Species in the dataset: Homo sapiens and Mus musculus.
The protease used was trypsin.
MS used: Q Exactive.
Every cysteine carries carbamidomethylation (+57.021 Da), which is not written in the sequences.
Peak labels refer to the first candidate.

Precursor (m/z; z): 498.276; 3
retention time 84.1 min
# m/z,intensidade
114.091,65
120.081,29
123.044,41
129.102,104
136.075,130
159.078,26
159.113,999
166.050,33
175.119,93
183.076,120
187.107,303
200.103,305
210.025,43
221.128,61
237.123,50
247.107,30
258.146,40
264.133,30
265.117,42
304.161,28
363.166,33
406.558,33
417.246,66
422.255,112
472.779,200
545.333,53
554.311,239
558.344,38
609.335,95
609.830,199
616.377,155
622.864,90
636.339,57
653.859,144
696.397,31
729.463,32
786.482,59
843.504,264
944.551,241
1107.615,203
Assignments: [(175.119, "y(1) +R"), (304.161, "y(2) +E"), (417.246, "y(3) +L"), (616.377, "y(5) +AK"), (729.463, "y(6) +I"), (786.482, "y(7) +G"), (843.504, "y(8) +G"), (422.255, "y(8) 2+"), (944.551, "y(9) +T"), (472.779, "y(9) 2+"), (1107.615, "y(10) +Y"), (554.311, "y(10) 2+"), (653.859, "y(12) 2+ +AQ"), (187.107, "b(2) +SV"), (258.146, "b(3) +A"), (609.335, "y(11)-H2O 2+"), (609.830, "y(11)-NH3 2+"), (159.113, "a(2)"), (159.078, "int(TG)"), (200.103, "int(AQ)"), (237.123, "int(YT-CO)"), (247.107, "int(YT-H2O)"), (265.117, "int(YT)"), (363.166, "int(AQY)"), (136.075, "imm(Y)")]
Shortlist:
1. SVAQYTGGIAKLER [99%]
Protein match: Mitochondrial-processing peptidase subunit alpha (PMPCA, Q10713)
Protein positions: 289-302
Observed mass: 1491.806 Da
Order not fixed by the main ion series: S1-V2, A10-K11